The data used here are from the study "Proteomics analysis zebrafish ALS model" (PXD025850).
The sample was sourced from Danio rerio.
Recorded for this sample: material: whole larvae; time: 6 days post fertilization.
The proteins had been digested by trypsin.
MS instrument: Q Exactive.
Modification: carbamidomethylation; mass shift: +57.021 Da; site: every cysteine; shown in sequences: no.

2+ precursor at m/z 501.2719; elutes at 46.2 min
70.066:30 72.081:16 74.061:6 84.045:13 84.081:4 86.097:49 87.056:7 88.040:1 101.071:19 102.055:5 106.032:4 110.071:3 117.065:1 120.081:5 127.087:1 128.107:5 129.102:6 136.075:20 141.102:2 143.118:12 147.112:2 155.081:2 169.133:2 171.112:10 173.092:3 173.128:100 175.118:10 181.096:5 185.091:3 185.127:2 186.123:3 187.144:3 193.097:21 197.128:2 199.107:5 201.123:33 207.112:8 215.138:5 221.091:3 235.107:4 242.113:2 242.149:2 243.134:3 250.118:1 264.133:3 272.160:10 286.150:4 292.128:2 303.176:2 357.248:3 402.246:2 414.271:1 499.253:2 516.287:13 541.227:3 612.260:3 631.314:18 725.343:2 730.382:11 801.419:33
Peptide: SIAVDNVQR [0.99]
Calculated mass: 1000.5302 Da | Precursor mass error: -0.9 ppm | Matched intensity: 66% | Bond coverage: 7 of 8 | Species: Danio rerio | Precursor neutral mass: 1000.529 Da | Order not shown by the fragments: S1-I2
Matched peaks: V immonium 72.08; Q-NH3 immonium 84.05; L/I immonium 86.10; N immonium 87.06; D immonium 88.04; Q immonium 101.07; internal-AV-CO 143.12; internal-AV 171.11; a2+ 173.13; y1+ 175.12; internal-IA 185.13; b2+ 201.12; b3+ 272.16; y2-NH3+ 286.15; y2+ 303.18; y3+ 402.25; y4+ 516.29; y5+ 631.31; y6+ 730.38; y7+ 801.42